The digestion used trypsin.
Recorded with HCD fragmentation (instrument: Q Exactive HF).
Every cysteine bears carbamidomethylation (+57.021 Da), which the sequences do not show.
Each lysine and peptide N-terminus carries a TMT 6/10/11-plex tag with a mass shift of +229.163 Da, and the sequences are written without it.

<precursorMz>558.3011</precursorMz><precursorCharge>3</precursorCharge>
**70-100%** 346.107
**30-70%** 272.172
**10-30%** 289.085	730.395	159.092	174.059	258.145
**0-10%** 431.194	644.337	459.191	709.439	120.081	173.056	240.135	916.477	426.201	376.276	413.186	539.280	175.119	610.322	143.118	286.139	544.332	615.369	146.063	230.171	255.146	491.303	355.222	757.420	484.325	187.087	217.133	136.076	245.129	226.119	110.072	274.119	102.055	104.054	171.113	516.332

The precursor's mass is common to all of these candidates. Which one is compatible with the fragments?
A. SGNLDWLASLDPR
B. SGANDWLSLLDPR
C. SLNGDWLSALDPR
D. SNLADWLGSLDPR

Answer: D, SNLADWLGSLDPR. In terms of matched b and y ions, the counts are 2 for A, 2 for B, 3 for C and 8 for D.

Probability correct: 99%
Assigned peaks: imm(W) at 159.092; y1 at 175.119; cleaved tag at 230.171; internal-LGS-H2O at 240.135; y2-NH3 at 255.146; internal-LGS at 258.145; y2 at 272.172; a3 at 516.332; b3 at 544.332; b4 at 615.369; y6 at 644.337; b5 at 730.395; y7 at 757.420; b6 at 916.477